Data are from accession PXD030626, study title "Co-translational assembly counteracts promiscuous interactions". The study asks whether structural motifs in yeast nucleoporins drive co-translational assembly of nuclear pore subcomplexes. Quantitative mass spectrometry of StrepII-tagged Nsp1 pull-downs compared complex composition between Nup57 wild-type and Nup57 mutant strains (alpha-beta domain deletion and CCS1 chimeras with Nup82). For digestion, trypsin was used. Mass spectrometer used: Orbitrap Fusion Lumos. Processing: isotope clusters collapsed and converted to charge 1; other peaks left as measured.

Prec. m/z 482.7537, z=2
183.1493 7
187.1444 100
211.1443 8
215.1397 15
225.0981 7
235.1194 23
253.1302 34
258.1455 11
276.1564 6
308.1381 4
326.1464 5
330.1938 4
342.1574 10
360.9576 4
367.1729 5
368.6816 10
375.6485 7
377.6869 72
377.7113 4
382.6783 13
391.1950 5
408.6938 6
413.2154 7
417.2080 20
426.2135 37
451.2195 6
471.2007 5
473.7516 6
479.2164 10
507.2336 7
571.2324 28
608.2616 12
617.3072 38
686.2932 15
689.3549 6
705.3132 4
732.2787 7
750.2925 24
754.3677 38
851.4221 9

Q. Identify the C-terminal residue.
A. Lysine (K)

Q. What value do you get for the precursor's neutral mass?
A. It is 963.493 Da, since (m/z − 1.00728) × 2 gives that value.

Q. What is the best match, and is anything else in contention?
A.
* LPHGFHEK: confident

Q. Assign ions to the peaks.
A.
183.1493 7 a2
187.1444 100 ?
211.1443 8 b2
215.1397 15 ?
225.0981 7 ?
235.1194 23 int(PH)
253.1302 34 ?
258.1455 11 y2-H2O
276.1564 6 y2
308.1381 4 ?
326.1464 5 ?
330.1938 4 b3-H2O
342.1574 10 int(HGF)
360.9576 4 ?
367.1729 5 ?
368.6816 10 y6-H2O^2
375.6485 7 ?
377.6869 72 y6^2
377.7113 4 ?
382.6783 13 ?
391.1950 5 ?
408.6938 6 ?
413.2154 7 y3
417.2080 20 y7-H2O^2
426.2135 37 y7^2
451.2195 6 ?
471.2007 5 int(GFHE)
473.7516 6 parent-H2O^2
479.2164 10 int(HGFH)
507.2336 7 ?
571.2324 28 ?
608.2616 12 ?
617.3072 38 y5
686.2932 15 ?
689.3549 6 b6
705.3132 4 int(PHGFHE)
732.2787 7 ?
750.2925 24 ?
754.3677 38 y6
851.4221 9 y7

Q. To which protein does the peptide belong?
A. Ribosome biogenesis protein 15 (NOP15, P53927), residues 98 to 105.

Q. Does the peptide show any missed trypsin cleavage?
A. It has none.

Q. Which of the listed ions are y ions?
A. y2, y3, y5, y6 and y7.